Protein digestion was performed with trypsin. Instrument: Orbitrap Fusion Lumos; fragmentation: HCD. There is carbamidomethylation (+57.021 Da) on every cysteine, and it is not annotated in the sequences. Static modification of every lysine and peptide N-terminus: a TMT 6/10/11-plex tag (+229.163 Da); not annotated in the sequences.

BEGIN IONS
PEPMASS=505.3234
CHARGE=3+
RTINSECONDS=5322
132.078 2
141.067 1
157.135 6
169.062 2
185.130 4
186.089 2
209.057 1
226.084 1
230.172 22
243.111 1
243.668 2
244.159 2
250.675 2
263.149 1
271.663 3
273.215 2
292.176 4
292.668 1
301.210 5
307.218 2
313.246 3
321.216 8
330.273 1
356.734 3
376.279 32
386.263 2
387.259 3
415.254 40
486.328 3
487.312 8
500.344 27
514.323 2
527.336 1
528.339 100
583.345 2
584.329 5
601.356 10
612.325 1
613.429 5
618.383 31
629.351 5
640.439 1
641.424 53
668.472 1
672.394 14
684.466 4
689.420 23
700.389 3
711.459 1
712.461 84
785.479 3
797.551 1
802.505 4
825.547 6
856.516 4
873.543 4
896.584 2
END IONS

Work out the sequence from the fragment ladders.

Precursor m/z = 505.3234, charge = 3+, neutral mass = 1512.948 Da.

y ions: C-terminus first, starting mass water plus a proton (19.018):
y1 376.279: +357.261 = K(+229.16)
y3 618.383: +242.104 = possibly N + Q
y4 689.420: +71.037 = A
y5 802.505: +113.085 = L/I
y6 873.543: +71.038 = A
The whole peptide (MH+) lies 640.41 above the last y ion, matching a gap, left open

Reading from the N-terminal end, the b series starts at a proton (1.007):
b1 301.210: +300.203 = A with the terminal +229.16
b2 415.254: +114.044 = N
b3 528.339: +113.085 = L/I
b4 641.424: +113.085 = L/I
b5 712.461: +71.037 = A
b6 825.547: +113.086 = L/I
b7 896.584: +71.037 = A
MH+ less water exceeds the last b ion by 599.36, corresponding to a gap, left open

That gives ANLLALA[242.104]K; these steps do not settle the rest. Each L may be isoleucine.

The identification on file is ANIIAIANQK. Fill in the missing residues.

242.104 Da is NQ, whose residues add up to 242.102.
The peptide's calculated mass is 1512.939 Da.

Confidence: 99%
Interpreted peaks:
m/z 157.135: int(IA-CO)
m/z 185.130: int(IA)
m/z 186.089: int(AN)
m/z 230.172: whole tag
m/z 243.111: int(NQ)
m/z 244.159: y2-NH3++
m/z 273.215: a1
m/z 301.210: b1
m/z 376.279: y1
m/z 387.259: a2
m/z 415.254: b2
m/z 486.328: y2-H2O
m/z 487.312: y2-NH3
m/z 500.344: a3
m/z 528.339: b3
m/z 601.356: y3-NH3
m/z 613.429: a4
m/z 618.383: y3
m/z 641.424: b4
m/z 672.394: y4-NH3
m/z 684.466: a5
m/z 689.420: y4
m/z 712.461: b5
m/z 785.479: y5-NH3
m/z 797.551: a6
m/z 802.505: y5
m/z 825.547: b6
m/z 856.516: y6-NH3
m/z 873.543: y6
m/z 896.584: b7